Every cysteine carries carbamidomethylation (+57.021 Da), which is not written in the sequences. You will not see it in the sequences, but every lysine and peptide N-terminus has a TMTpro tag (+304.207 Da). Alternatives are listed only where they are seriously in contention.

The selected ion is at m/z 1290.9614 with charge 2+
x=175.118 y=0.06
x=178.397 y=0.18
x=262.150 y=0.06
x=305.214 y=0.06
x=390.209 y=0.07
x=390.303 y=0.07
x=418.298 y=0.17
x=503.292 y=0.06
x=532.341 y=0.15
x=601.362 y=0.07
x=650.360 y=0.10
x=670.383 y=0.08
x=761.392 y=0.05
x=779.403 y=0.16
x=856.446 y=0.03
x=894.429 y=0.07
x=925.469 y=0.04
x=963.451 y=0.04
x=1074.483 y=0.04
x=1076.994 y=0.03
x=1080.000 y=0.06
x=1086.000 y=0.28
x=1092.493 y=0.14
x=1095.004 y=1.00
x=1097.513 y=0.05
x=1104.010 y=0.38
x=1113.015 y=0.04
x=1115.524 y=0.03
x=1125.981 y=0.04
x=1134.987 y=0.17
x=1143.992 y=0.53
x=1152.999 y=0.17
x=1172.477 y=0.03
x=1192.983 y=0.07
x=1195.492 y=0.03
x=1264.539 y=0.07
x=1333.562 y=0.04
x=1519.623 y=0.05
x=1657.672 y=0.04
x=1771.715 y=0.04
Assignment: INS(ph)S(ph)GES(ph)GDES(ph)DEFLQSR
Confidence: 98%
Other candidates: -
Mods: phosphorylation on S3, phosphorylation on S4, phosphorylation on S7 and phosphorylation on S11 | Matched intensity: 29% | Bond coverage: 9 of 17 | Taxon: Homo sapiens
Matched peaks: 175.118 y1; 262.150 y2; 390.209 y3; 503.292 y4; 650.360 y5; 779.403 y6; 894.429 y7; 418.298 b1; 532.341 b2; 761.392 y6-H2O; 963.451 y8-H3PO4; 1092.493 y9-H3PO4; 1264.539 y11-H3PO4; 601.362 b3-H3PO4; 390.303 a1; 305.214 tag ion

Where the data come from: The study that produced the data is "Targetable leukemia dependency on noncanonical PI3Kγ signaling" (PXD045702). The sample derives from Homo sapiens. Digestion protease: trypsin. Spectra from Orbitrap Fusion Lumos, fragmentation method HCD.